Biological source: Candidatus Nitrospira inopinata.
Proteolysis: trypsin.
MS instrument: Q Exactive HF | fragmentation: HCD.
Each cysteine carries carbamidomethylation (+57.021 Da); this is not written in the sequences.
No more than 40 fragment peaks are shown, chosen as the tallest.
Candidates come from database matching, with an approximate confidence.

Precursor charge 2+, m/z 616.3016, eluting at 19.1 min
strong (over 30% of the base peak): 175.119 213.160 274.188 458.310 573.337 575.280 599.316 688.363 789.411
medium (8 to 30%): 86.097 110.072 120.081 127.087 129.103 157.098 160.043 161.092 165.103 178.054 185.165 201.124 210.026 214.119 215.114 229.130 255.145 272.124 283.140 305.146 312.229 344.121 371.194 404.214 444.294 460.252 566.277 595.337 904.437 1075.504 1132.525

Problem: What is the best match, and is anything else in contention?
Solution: VGGNDTIDADVR, 0.99

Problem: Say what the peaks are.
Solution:
- y1 +R, 175.119
- y2 +V, 274.188
- y4 +AD, 460.252
- y5 +D, 575.280
- y6 +I, 688.363
- y7 +T, 789.411
- y8 +D, 904.437
- y10 +GN, 1075.504
- y11 +G, 1132.525
- b2 +VG, 157.098
- b3 +G, 214.119
- a2, 129.103
- int GGND, 344.121
- L/I immonium, 86.097

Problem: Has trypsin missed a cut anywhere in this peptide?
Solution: None were missed.

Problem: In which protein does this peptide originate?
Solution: Acetoacetate metabolism regulatory protein AtoC (atoC, A0A0S4KYF2), residues 268 to 279.

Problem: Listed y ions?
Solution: y1, y2, y4, y5, y6, y7, y8, y10 and y11.

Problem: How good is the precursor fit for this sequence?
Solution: Error +3.7 ppm vs. calculated m/z 616.2993.